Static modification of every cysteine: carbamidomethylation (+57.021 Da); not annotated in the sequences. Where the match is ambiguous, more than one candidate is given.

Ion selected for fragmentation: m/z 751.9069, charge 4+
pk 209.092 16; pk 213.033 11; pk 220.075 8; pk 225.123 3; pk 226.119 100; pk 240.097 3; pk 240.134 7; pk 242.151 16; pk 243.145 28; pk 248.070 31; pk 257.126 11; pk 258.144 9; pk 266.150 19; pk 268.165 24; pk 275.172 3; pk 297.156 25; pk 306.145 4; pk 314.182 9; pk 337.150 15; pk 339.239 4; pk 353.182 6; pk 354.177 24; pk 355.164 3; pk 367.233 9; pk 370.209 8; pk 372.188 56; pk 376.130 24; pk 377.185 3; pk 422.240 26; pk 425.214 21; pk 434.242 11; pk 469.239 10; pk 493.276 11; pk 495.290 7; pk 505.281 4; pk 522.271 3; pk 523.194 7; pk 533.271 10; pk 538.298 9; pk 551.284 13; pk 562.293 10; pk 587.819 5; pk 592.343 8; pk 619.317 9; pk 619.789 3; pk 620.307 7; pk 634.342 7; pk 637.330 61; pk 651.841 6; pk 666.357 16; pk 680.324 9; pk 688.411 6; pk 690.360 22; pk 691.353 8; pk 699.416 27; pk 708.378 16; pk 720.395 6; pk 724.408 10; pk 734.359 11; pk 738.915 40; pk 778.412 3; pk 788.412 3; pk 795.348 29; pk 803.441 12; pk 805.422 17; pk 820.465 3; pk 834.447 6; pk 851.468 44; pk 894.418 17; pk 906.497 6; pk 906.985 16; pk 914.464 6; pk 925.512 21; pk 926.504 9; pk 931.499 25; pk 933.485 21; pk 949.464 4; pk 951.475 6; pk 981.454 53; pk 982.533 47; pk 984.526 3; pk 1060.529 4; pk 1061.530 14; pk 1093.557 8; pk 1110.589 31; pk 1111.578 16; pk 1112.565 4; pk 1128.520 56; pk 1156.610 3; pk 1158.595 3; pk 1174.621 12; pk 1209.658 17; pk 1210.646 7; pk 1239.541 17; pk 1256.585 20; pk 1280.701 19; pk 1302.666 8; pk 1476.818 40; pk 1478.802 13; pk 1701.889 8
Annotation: 226.12 -> b2-NH3+ | 240.13 -> internal-APA | 242.15 -> internal-QL | 243.15 -> b2+ | 257.13 -> internal-QQ | 258.14 -> y2-H2O+ | 266.15 -> internal-PPA | 268.17 -> internal-PVA | 297.16 -> internal-PAQ | 354.18 -> b3-H2O+ | 355.16 -> b3-NH3+ | 367.23 -> internal-PVAV | 370.21 -> internal-QQL | 372.19 -> b3+ | 425.21 -> internal-PAQQ | 434.24 -> internal-PPAPA | 469.24 -> b4+ | 493.28 -> internal-PQPVA | 495.29 -> internal-PVAVQ | 522.27 -> b10-H2O++ | 538.30 -> internal-PAQQL | 587.82 -> b11++ | 592.34 -> internal-PQPVAV | 619.32 -> b6-H2O+ | 620.31 -> b6-NH3+ | 637.33 -> b6+ | 651.84 -> b12++ | 666.36 -> internal-PAQQLQ | 699.42 -> y6+ | 738.92 -> y14++ | 805.42 -> b8+ | 851.47 -> y16++ | 906.50 -> y17-H2O++ | 906.99 -> y17-NH3++ | 925.51 -> y8+ | 933.49 -> b9+ | 982.53 -> y9+ | 1061.53 -> b10+ | 1093.56 -> y10-NH3+ | 1110.59 -> y10+ | 1156.61 -> b11-H2O+ | 1174.62 -> b11+ | 1209.66 -> y11+ | 1210.65 -> y23-H2O++ | 1280.70 -> y12+ | 1476.82 -> y14+
Candidate: NKEPPAPAQQLQPQPVAVQGPEPARVEK picked at isotope +1 - 0.90
Mods: none | Share of listed intensity explained: 59% | Bond coverage: 16 of 27 | Residues whose order the peaks leave open: N1-K2, P5-A6, P7-A8, P13-Q14, P15-V16, P21-E22, P23-K28
Looks chimeric with: SCQFSVDEEFQK, 2+, precursor 752.32. Ions: 248.07 -> b2+ | 275.17 -> y2+ | 376.13 -> b3+ | 422.24 -> y3+ | 523.19 -> b4+ | 551.28 -> y4+ | 680.32 -> y5+ | 795.35 -> y6+ | 894.42 -> y7+ | 981.45 -> y8+ | 1128.52 -> y9+ | 1256.59 -> y10+

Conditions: Biological source: Homo sapiens. Experimental condition: material: cell line; strain: JHOS4. Proteins were subjected to digestion with trypsin. Ions fragmented via HCD.